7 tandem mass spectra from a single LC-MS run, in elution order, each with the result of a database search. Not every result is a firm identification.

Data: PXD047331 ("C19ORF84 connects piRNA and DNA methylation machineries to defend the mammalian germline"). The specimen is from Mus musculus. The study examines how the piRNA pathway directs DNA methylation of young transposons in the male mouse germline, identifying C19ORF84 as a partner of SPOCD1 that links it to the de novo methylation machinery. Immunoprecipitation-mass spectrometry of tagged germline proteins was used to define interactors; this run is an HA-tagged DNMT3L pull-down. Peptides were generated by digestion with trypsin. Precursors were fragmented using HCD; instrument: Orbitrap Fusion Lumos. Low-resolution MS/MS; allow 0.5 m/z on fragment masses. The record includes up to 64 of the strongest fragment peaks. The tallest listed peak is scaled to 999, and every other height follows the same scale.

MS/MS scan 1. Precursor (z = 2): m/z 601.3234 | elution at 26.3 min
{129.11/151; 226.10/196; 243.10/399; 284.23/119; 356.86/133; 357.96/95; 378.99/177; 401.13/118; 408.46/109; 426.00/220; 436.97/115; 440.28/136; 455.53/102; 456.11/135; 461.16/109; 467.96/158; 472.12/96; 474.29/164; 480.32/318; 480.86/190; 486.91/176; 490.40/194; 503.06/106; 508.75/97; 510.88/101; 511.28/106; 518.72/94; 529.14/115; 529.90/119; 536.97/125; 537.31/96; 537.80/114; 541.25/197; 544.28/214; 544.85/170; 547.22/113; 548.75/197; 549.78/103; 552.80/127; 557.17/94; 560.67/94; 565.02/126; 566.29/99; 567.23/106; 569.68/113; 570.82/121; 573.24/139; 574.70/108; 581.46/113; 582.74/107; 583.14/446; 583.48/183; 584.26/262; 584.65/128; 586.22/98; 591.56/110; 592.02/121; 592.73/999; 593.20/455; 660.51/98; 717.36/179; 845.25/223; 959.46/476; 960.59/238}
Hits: no reliable match
Measured neutral mass: 1200.632 Da

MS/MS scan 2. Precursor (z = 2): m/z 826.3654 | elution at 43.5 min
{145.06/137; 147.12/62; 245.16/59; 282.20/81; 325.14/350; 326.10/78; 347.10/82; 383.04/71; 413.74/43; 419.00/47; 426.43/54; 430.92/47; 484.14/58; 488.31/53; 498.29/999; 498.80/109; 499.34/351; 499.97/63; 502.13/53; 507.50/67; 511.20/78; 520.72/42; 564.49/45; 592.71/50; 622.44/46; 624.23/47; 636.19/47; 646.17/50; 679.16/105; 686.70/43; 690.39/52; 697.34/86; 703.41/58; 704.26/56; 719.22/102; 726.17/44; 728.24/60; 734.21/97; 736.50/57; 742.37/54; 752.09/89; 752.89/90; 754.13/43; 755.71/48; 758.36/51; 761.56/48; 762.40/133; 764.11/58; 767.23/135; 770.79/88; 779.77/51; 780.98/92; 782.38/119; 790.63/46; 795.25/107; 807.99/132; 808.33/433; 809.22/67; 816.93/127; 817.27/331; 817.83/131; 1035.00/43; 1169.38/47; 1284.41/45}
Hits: none found
Measured neutral mass: 1650.716 Da

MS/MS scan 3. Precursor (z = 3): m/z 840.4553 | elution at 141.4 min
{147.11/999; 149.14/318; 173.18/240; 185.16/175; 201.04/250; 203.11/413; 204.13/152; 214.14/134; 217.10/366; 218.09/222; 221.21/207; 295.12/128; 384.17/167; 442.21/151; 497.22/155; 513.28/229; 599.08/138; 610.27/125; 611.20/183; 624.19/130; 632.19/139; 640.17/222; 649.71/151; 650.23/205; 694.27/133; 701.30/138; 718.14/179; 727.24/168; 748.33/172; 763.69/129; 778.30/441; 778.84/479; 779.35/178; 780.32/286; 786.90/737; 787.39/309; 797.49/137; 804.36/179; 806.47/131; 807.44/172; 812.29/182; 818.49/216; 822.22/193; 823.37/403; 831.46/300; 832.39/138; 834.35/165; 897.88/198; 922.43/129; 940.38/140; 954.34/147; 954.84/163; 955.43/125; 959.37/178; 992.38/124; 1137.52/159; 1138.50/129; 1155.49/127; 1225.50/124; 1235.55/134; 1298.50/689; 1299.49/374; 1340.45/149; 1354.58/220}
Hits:
* SLLGAGIIGIVNIPLETM(ox)EPSHNK, 65%
Measured neutral mass: 2518.344 Da
Fragment matches: 147.11 -> y(1) +K | 959.37 -> y(8) | 1298.50 -> y(11) +PLE | 649.71 -> y(11)++ | 763.69 -> y(13)++ +NI | 897.88 -> y(16)++ +GIV | 599.08 -> y(16)+++ | 954.84 -> y(17)++ +I | 201.04 -> b(2) +SL | 442.21 -> b(5) +LGA | 611.20 -> b(13)++ | 831.46 -> b(17)++ | 694.27 -> y(6)-NH3 | 173.18 -> a(2) | 1299.49 -> y(11) 13C

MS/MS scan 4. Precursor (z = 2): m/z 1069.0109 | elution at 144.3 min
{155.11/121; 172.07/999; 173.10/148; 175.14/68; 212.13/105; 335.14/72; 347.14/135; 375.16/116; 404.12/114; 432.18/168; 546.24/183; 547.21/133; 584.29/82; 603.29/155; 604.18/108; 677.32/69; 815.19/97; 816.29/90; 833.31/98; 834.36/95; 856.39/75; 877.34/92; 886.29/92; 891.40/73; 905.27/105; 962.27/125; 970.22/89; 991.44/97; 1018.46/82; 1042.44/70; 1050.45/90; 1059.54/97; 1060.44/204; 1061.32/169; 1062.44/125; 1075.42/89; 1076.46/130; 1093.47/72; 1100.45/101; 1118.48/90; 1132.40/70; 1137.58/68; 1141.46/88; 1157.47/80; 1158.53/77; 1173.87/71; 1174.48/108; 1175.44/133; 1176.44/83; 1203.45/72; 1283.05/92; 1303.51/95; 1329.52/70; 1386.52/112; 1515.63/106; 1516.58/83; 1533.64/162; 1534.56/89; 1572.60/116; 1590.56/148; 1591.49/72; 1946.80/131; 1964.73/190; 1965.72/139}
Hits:
* MQITFIVEDINDNPATC(cam)R, 80%
Measured neutral mass: 2136.007 Da
Fragment matches: 175.14 -> y(1) +R | 335.14 -> y(2) +C(cam) | 1175.44 -> y(10) | 1533.64 -> b(13) | 1042.44 -> y(9)-H2O | 1157.47 -> y(10)-H2O | 1386.52 -> y(12)-NH3 | 603.29 -> b(5)-H2O | 1059.54 -> b(9)-H2O | 1515.63 -> b(13)-H2O | 604.18 -> y(5) or b(5)-NH3 | 833.31 -> y(7) or b(7) | 1176.44 -> y(10) 13C | 1534.56 -> b(13) 13C

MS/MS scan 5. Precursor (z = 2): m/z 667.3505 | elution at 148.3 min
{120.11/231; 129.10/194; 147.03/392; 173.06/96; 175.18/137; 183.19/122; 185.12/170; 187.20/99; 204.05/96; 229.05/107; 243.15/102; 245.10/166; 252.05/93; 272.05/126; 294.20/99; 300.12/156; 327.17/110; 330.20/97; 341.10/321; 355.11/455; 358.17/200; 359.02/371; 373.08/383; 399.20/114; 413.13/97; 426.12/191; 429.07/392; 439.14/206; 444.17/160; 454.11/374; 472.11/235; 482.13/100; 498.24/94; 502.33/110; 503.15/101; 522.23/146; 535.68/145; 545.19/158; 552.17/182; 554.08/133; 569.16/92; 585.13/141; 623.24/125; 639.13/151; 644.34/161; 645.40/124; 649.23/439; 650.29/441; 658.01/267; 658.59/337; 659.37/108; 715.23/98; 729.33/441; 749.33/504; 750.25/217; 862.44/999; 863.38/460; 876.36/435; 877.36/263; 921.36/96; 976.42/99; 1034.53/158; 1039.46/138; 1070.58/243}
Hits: unidentified
Measured neutral mass: 1332.686 Da

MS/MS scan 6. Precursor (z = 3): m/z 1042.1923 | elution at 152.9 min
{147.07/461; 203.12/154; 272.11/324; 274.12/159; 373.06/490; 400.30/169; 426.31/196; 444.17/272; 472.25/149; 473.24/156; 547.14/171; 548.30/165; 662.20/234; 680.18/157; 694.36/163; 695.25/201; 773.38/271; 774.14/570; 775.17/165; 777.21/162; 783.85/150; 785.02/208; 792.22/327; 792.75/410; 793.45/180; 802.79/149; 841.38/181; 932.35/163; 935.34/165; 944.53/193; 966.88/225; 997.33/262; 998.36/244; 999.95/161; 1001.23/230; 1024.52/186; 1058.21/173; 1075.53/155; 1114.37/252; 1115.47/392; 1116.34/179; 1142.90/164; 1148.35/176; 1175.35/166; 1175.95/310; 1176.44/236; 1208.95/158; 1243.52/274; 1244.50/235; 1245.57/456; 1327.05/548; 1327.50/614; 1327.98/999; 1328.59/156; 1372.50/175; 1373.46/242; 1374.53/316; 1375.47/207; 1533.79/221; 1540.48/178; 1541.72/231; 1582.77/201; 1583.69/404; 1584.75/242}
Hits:
* WDAVPGATGYLILYAPLTEGLAGDEKEM(ox)K, 75%
Measured neutral mass: 3123.555 Da
Fragment matches: 147.07 -> y(1) +K | 680.18 -> y(5) | 547.14 -> y(10)++ | 1533.79 -> y(14) | 802.79 -> y(15)++ +A | 997.33 -> y(18)++ +ILY | 1327.50 -> y(25)++ | 373.06 -> b(3) +WDA | 472.25 -> b(4) +V | 777.21 -> y(6)-H2O | 1075.53 -> y(10)-H2O | 274.12 -> a(2) | 444.17 -> a(4) | 662.20 -> y(5)-H2O or y(12)++

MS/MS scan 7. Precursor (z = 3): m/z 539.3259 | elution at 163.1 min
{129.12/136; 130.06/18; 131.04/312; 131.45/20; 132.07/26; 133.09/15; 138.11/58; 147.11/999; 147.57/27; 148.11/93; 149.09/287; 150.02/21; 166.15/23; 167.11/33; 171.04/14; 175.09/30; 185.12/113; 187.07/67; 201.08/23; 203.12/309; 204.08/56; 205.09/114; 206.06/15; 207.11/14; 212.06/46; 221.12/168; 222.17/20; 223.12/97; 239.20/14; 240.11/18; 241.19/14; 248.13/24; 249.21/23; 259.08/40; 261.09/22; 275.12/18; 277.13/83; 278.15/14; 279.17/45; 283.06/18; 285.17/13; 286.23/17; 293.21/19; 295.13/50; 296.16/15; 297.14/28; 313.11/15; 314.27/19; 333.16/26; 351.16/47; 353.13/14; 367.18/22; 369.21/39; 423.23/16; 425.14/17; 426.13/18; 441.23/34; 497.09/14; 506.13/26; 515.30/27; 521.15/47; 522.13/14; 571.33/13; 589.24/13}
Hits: unidentified
Measured neutral mass: 1614.956 Da